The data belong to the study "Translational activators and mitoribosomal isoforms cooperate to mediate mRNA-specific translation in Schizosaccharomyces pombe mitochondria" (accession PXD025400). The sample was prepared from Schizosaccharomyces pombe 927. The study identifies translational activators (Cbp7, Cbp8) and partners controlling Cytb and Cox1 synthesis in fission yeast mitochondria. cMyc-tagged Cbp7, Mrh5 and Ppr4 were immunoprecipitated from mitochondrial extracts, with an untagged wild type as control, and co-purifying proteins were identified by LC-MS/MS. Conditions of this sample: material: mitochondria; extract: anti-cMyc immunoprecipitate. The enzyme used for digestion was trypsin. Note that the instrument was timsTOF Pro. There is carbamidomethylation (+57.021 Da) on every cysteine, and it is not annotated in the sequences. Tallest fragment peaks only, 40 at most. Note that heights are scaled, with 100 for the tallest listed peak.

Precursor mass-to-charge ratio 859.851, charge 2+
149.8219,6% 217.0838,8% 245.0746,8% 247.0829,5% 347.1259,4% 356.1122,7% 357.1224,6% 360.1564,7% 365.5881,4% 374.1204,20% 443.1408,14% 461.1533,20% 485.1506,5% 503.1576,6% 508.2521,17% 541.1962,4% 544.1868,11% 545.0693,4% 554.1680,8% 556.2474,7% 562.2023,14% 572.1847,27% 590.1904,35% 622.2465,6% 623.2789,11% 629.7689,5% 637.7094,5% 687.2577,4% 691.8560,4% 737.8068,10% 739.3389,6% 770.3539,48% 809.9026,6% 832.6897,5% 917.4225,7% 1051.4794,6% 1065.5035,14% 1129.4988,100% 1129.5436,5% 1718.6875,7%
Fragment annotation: y4 508.25; y5 +D 623.28; y6 +F 770.35; y7 +F 917.42; y9 +PD 1129.50; y10++ +E 629.77; y12++ +ES 737.81; b2 +DE 245.07; b3 +E 374.12; b4 +S 461.15; b5 +E 590.19; b6 +P 687.26; y9-CH4SO 1065.50; y9-H2O++ 556.25; b3-H2O 356.11; b4-H2O 443.14; b5-H2O 572.18; a2 217.08; a5 562.20; precursor 1718.69; PDF internal 360.16; PDFFD internal 622.25
Likeliest peptide: DEESEPDFFDSM[Oxidation]VR (prob. 0.99)
Modified residues: oxidation on M12
Formula: C72H103N17O30S
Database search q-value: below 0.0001
Species: Schizosaccharomyces pombe